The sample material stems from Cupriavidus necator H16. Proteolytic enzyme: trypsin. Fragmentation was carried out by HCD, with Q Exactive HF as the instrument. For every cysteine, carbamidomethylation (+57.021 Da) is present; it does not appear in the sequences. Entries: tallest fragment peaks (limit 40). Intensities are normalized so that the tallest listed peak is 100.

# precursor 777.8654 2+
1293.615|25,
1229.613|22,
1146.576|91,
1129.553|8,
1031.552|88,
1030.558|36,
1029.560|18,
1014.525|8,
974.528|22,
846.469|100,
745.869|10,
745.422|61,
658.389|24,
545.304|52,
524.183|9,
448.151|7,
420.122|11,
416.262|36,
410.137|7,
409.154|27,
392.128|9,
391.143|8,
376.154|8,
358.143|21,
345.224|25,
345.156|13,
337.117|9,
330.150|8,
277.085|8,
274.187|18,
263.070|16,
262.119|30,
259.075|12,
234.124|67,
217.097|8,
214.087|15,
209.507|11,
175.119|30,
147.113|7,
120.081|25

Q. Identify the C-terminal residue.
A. Arginine (R)

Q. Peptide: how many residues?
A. It contains 14 residues.

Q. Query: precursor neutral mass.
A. M = (m/z − 1.00728) × 2 = 1553.716 Da.

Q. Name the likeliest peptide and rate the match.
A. NFM[Oxidation]DGQTSIEAAVR (confident, 99%)

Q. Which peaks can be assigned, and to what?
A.
846.469	y(8)
1146.576	y(11)
1031.552	y(10)
234.124	a(2)
745.422	y(7)
545.304	y(5)
416.262	y(4)
262.119	b(2)
175.119	y(1)
409.154	b(3)
1293.615	y(12)
120.081	imm. F
345.224	y(3)
658.389	y(6)
1229.613	y(12)-CH4SO
974.528	y(9)
274.187	y(2)
263.070	internal M[Oxidation]D
345.156	b(3)-CH4SO
745.869	parent-CH4SO^2
392.128	b(3)-NH3
524.183	b(4)
1129.553	y(11)-NH3
1014.525	y(10)-NH3
391.143	b(3)-H2O
448.151	internal M[Oxidation]DGQ
410.137	internal FM[Oxidation]D

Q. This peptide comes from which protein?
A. 3-methyl-2-oxobutanoate hydroxymethyltransferase (panB, Q0K762), residues 240 to 253.

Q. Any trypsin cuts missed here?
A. No.

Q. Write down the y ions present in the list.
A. y1, y2, y3, y4, y5, y6, y7, y8, y9, y10, y11 and y12.